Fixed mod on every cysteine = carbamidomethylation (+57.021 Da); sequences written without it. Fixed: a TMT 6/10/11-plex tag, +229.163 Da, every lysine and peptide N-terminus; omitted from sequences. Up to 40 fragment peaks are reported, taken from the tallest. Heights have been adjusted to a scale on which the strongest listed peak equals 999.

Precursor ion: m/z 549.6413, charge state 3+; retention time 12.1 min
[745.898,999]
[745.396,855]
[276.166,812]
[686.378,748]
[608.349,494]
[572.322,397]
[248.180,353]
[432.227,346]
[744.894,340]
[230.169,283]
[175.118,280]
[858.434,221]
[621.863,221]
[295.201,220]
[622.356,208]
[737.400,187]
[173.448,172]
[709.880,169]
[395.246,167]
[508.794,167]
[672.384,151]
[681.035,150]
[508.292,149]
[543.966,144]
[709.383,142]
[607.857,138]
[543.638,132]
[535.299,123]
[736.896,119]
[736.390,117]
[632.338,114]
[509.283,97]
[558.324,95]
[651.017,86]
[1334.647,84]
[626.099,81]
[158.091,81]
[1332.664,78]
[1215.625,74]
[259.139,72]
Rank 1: SDKPEQVETR (firm)
PTMs: only the fixed ones
Calculated monoisotopic mass: 1645.9041 Da
Precursor error: -1.2 ppm
Matched intensity: 52%
Backbone bonds with an ion: 7 of 9
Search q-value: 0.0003
Measured neutral mass: 1645.902 Da
Order not shown by the fragments: S1-D2, P4-E5
Marked peaks:
175.118	y_1
276.166	y_2
632.338	y_5
858.434	y_7
608.349	y_8(2+)
432.227	b_2
395.246	b_3(2+)
508.292	b_5(2+)
572.322	b_6(2+)
621.863	b_7(2+)
686.378	b_8(2+)
736.896	b_9(2+)
158.091	y_1-NH3
259.139	y_2-NH3
543.638	prec-H2O(3+)
543.966	prec-NH3(3+)
230.169	whole tag
508.794	b_5(2+)+i
737.400	b_9(2+)+i

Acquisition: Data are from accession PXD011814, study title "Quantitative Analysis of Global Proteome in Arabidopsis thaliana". Sample organism: Arabidopsis thaliana. The sample: material: seedling. Proteolytic enzyme: trypsin. Instrument: Q Exactive, HCD.